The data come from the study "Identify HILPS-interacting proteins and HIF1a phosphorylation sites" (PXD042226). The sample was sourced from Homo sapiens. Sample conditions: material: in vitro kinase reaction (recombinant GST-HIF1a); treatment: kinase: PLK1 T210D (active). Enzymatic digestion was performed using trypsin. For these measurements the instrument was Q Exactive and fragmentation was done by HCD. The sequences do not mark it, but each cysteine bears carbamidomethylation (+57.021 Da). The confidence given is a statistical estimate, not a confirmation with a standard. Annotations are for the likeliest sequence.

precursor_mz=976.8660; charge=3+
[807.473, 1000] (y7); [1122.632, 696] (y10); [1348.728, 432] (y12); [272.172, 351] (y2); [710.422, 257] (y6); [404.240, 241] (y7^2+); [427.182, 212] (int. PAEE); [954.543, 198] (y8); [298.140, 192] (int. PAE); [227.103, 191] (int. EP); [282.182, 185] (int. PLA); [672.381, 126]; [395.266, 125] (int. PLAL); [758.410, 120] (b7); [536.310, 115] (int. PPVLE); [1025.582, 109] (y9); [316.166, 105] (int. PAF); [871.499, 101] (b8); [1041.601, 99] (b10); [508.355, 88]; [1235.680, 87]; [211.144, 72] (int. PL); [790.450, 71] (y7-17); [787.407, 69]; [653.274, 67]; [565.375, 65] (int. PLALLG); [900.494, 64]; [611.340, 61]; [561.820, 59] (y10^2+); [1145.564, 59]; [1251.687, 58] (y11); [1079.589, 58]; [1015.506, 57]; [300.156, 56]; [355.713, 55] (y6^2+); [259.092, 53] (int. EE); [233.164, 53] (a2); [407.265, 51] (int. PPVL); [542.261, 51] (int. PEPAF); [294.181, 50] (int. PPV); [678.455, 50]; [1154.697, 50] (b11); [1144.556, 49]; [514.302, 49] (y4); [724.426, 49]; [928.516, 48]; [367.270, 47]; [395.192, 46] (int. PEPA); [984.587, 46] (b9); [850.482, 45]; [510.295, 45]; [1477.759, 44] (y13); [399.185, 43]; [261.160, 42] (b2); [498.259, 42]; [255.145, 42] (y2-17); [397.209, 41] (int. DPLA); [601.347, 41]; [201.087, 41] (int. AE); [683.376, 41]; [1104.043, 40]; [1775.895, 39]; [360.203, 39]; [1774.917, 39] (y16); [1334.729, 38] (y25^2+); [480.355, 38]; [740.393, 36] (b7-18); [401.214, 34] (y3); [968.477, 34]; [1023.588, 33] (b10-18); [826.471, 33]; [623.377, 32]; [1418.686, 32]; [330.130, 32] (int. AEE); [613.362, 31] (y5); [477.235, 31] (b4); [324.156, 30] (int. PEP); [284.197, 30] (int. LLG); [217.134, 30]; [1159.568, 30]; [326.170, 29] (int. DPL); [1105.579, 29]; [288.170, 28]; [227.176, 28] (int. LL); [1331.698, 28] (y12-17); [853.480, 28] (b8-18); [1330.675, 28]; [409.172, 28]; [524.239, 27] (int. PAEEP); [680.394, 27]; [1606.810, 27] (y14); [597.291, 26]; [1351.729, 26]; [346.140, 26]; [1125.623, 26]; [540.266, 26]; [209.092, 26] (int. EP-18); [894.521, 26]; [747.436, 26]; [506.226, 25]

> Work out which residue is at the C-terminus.
Arginine, R.

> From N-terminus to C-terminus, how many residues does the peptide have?
Its length is 27 residues.

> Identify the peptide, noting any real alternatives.
1. LFTDPLALLGLPAEEPEPAFPPVLEPR - 99%
Likely also present: IQVNDLLVEVDGTSLVGVTQSFAASVLR, 3+, precursor 977.53. Ions: b6 683.376, y8 850.482, y10 1079.589, y12 1235.680